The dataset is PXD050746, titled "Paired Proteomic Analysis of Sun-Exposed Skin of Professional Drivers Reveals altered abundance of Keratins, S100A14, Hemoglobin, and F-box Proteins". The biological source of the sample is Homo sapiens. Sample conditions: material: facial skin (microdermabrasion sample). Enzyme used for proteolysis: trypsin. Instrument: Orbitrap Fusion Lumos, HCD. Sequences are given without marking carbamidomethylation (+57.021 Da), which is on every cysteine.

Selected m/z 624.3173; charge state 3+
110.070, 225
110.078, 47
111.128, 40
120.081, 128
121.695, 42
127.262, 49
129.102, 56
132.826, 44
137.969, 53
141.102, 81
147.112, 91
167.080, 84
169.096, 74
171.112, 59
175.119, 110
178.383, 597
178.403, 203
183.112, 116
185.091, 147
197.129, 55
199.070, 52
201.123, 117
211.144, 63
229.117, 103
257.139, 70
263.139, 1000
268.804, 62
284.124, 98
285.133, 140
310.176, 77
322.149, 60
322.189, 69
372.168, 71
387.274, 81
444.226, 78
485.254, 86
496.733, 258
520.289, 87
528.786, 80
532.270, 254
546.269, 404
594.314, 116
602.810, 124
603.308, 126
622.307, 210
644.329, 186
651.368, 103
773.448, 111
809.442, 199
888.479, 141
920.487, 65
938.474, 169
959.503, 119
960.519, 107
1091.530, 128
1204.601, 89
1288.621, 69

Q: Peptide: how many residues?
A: Its length is 17 residues.

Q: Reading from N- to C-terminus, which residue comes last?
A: F = phenylalanine.

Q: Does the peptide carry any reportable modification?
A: No, there is none to report.

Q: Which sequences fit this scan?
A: HFSIHPDTGVITTTTPF (prob. 99%)

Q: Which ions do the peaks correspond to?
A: 110.070 = immonium H | 120.081 = immonium F | 183.112 = SI-18 internal | 201.123 = SI internal | 257.139 = a2 | 263.139 = y2 | 285.133 = b2 | 372.168 = b3 | 485.254 = b4 | 496.733 = b9^2+ | 546.269 = b10^2+ | 594.314 = a5 | 602.810 = b11^2+ | 603.308 = b11^2+ M+1 | 622.307 = b5 | 644.329 = b12-18^2+ | 1091.530 = b10 | 1204.601 = b11

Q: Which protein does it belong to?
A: Desmocollin-1 (DSC1, Q08554), residues 293 to 309.

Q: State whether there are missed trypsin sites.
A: No site was missed.